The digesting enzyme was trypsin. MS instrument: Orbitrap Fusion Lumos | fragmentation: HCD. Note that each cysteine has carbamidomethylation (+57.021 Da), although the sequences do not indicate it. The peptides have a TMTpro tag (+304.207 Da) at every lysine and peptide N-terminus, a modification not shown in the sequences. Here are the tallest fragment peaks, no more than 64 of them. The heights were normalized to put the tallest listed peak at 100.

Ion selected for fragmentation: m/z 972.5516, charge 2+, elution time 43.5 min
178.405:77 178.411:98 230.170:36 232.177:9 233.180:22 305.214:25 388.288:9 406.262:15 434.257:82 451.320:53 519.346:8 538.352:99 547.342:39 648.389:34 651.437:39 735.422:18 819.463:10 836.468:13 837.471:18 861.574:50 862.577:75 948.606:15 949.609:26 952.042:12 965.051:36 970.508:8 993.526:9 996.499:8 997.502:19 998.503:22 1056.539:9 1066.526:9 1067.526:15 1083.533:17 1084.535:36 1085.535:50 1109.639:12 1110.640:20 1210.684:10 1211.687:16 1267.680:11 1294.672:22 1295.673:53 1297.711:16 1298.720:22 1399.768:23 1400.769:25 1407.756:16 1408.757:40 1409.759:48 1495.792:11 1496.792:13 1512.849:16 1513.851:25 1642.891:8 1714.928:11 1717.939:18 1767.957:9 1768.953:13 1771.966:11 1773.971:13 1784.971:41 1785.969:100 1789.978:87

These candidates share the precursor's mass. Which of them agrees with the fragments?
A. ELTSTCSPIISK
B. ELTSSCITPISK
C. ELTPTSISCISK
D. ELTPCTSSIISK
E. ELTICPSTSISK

Best fit: A
Number of matched b and y ions: 12 for A, 7 for B, 6 for C, 6 for D and 6 for E.

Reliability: 0.99
Explained peaks: y1 451.320; y2 538.352; y3 651.437; y5 861.574; y6 948.606; b1 434.257; b2 547.342; b3 648.389; b4 735.422; b5 836.468; b6 996.499; b7 1083.533; a1 406.262; a2 519.346; intact tag 305.214